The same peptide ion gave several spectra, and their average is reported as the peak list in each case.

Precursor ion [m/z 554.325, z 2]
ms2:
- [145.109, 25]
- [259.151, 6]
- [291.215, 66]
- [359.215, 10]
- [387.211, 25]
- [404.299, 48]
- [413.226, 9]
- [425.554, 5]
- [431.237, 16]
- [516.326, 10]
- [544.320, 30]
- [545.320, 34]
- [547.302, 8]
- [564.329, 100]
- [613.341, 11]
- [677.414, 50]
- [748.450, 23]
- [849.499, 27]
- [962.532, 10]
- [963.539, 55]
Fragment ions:
* 564.329 = y3
* 291.215 = y1
* 677.414 = y4
* 404.299 = y2
* 545.320 = precursor-H2O^2
* 544.320 = b4
* 849.499 = y6
* 145.109 = intact tag
* 387.211 = int(IC(+57.02)I)
* 748.450 = y5
* 431.237 = b3
* 516.326 = a4
* 413.226 = b3-H2O
* 547.302 = y3-NH3
* 259.151 = b1
Sequence: (+144.10)-NTAIC(+57.02)IK(+144.10) [99%]
Mods: an iTRAQ 4-plex tag on the N-terminus, carbamidomethylation on C5 and an iTRAQ 4-plex tag on K7
Monoisotopic mass: 1106.6362 Da
Share of listed intensity explained: 84%
Backbone bonds with an ion: 6 of 6
Stretches of unproven order: none

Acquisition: The sample derives from Plasmodium falciparum. MS2 fragmentation method: HCD.